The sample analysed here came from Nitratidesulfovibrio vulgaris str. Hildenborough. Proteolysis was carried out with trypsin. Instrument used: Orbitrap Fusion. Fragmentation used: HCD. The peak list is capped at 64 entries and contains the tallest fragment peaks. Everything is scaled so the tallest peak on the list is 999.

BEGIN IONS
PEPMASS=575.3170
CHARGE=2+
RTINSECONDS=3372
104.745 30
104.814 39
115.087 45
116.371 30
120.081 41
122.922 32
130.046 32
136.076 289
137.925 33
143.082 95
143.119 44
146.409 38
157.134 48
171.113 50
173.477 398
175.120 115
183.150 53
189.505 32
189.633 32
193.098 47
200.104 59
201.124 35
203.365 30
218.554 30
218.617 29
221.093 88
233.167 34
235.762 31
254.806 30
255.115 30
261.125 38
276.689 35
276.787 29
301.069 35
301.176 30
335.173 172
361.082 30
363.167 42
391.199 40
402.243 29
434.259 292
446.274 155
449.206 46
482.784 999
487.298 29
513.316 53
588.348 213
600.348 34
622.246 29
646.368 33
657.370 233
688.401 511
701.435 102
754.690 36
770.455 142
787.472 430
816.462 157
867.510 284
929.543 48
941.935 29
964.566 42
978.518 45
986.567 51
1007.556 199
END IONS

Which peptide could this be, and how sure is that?
YGLDITVVNR (prob. 99%)

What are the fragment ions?
175.120: y1+ | 487.298: y4+ | 588.348: y5+ | 701.435: y6+ | 816.462: y7+ | 929.543: y8+ | 986.567: y9+ | 221.093: b2+ | 449.206: b4+ | 193.098: a2+ | 136.076: imm. Y
Another precursor seems to contribute: ALPPLGSPAGLR, charge 2, m/z 574.84; its peaks: 513.316: y5+ | 600.348: y6+ | 657.370: y7+ | 770.455: y8+ | 867.510: y9+ | 964.566: y10+